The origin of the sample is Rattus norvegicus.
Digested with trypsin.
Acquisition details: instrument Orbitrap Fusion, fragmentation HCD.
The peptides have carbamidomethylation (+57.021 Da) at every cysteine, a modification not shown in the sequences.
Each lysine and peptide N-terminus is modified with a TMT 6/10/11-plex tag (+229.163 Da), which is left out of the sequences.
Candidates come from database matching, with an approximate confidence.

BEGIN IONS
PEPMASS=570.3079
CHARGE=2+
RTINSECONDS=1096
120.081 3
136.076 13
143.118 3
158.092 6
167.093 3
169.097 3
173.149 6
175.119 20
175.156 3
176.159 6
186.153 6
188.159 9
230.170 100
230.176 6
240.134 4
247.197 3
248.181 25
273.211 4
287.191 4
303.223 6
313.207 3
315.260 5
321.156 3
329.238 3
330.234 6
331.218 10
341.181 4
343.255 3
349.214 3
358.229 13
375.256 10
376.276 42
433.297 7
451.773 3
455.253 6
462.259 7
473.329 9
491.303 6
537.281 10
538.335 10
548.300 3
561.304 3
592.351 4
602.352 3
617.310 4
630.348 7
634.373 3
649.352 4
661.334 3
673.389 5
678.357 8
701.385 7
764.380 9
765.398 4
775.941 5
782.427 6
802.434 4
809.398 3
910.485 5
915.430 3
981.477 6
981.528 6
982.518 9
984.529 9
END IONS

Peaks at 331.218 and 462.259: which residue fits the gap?
The observed gap, 131.041, agrees with the residue mass of methionine (M), 131.040.

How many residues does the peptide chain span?
Residues: 8.

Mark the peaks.
175.119  y1 +R
678.357  y6
809.398  y7 +M
331.218  b1 +T
462.259  b2 +M
630.348  b4 +PA
701.385  b5 +A
802.434  b6 +T
158.092  y1-NH3
321.156  y2-NH3
661.334  y6-NH3
303.223  a1
602.352  a4
673.389  a5
561.304  parent-H2O++
136.076  imm(Y)
230.170  cleaved tag

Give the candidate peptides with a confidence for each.
TMPAATYR
Confidence in the match: 99%
Close rivals: none in contention

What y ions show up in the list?
y1, y6 and y7.

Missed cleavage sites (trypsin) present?
None present.